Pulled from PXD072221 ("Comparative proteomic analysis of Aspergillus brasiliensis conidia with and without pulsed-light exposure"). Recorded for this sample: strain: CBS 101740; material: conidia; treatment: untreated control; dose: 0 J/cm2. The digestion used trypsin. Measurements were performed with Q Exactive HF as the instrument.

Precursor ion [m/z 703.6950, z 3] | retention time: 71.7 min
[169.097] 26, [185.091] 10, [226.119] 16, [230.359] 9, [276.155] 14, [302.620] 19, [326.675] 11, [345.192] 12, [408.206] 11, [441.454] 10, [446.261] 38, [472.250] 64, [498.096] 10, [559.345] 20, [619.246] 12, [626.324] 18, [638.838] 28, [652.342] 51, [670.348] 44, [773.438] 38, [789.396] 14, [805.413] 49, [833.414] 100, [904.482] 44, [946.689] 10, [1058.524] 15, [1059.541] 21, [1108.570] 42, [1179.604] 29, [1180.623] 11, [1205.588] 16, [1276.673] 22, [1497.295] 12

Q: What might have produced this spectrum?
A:
1) VRTDPTYPAGFMDVIGIEK [secure]

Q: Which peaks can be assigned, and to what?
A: PA internal at 169.097, PAG internal at 226.119, y2 at 276.155, b6-H2O²⁺ at 326.675, b7-H2O²⁺ at 408.206, y4 at 446.261, b4 at 472.250, y5 at 559.345, y12²⁺ at 638.838, b6-H2O at 652.342, b6 at 670.348, y7 at 773.438, b7 at 833.414, y8 at 904.482, b10 at 1058.524, y10 at 1108.570, y11 at 1179.604, b11 at 1205.588

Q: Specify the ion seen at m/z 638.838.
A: m/z 638.838 is y12²⁺: the last 12 residues (PAGFMDVIGIEK), charge 2+.

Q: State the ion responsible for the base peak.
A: For m/z 833.414, the assignment is b7: the first 7 residues (VRTDPTY), charge 1+.

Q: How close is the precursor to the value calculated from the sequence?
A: The deviation from the calculated m/z of 703.6944 is +0.9 ppm.